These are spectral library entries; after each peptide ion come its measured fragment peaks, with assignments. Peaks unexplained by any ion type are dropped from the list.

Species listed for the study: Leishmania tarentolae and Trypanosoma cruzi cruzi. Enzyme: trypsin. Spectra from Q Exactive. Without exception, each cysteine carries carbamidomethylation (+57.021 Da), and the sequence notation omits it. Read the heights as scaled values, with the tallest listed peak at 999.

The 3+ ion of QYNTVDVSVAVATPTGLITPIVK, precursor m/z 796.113
171.112	189	int(VA)
199.108	79	int(TP)
211.143	85	int(PI)
246.180	76	y2
264.135	110	a2
272.158	81	int(VAT)
310.211	131	int(PIV)
341.216	100	int(VAVA)
369.214	105	int(VATP)
456.316	393	y4
489.206	80	b4-H2O
490.191	138	b4-NH3
519.831	204	y10++
557.366	146	y5
570.358	83	y11++
589.262	96	b5-NH3
670.446	198	y6
803.364	110	b7-NH3
840.559	188	y8
889.406	238	b8-H2O
907.417	100	b8
941.607	119	y9
988.474	79	b9-H2O
1038.656	999	y10
1059.507	94	b10-H2O
1077.525	181	b10
1139.706	319	y11
1192.730	95	y12-H2O
1210.734	198	y12
1309.802	66	y13
Confidence: very strong